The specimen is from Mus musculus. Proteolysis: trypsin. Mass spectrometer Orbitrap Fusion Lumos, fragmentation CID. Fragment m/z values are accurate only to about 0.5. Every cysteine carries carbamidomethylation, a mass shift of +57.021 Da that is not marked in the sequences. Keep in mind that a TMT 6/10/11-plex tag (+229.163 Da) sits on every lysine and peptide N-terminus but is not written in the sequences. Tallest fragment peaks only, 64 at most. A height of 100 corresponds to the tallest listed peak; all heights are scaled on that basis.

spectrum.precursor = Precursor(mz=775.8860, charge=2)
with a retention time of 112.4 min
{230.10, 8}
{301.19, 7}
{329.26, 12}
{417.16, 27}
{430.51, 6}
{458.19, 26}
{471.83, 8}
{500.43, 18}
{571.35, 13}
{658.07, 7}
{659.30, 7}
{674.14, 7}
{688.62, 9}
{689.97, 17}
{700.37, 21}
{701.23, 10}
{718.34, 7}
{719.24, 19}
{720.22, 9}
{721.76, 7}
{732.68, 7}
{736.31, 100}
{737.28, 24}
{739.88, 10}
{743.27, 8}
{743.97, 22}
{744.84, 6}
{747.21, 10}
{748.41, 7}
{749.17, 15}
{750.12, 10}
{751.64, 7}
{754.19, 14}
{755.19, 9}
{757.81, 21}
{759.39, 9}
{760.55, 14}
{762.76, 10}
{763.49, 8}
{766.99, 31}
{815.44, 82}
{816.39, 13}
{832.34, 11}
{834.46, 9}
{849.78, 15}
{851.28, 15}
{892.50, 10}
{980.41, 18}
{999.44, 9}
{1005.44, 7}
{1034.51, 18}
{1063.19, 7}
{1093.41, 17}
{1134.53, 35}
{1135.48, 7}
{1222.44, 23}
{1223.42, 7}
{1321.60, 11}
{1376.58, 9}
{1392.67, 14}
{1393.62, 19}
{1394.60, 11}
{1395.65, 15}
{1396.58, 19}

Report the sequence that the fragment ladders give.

The precursor's neutral mass is 1549.757 Da, given m/z 775.8860 and charge 2+.

From the C-terminus, the y series, with water plus one proton (19.018) as its origin:
y(n) 417.16: +398.14 = a gap (residues unknown)
y(n) 736.31: +319.15 = a gap that fits R + Y (order open)
y(n) 851.28: +114.97 = D
y(n) 980.41: +129.13 = E
y(n) 1093.41: +113.00 = L/I
y(n) 1222.44: +129.03 = E
Step from the last y ion to MH+: 328.32 = V with the terminal +229.16

b ladder, starting at 1.007 for a proton, read from the N-terminus:
b1 329.26: +328.25 = V with the terminal +229.16
b2 458.19: +128.93 = E
b3 571.35: +113.16 = L/I
b4 700.37: +129.02 = E
b5 815.44: +115.07 = D
b(n) 1005.44: +190.00 = a gap (residues unknown)
b(n) 1134.53: +129.09 = E
b(n) 1376.58: +242.05 = a gap that fits E + L/I, or N + Q (order open)
Subtract the last b ion from the whole peptide (MH+, less water): 156.17 = R

Result: VELED[190.00]E[242.05]R, incomplete where a mass is shown. Mass does not tell L from I, so L stands for either.

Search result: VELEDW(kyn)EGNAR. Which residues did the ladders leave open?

The gap of 190.00 is W(kyn), calculated 190.074.
The gap of 242.05 is GNA, calculated 242.102.
Whole peptide: calculated 1549.758 Da, measured 1549.757.

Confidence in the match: 90%
Ions assigned:
mz,ion
736.31,y6
815.44,b5
1134.53,b7
766.99,p-H2O++
417.16,y4
458.19,b2
737.28,y6 isotope
1222.44,y10
700.37,b4
719.24,y6-NH3
980.41,y8
1093.41,y9
851.28,y7
571.35,b3
816.39,b5 isotope
329.26,b1
701.23,b4 isotope
1376.58,b10
720.22,y6-NH3 isotope
1135.48,b7 isotope
1005.44,b6
1223.42,y10 isotope
301.19,a1
718.34,y6-H2O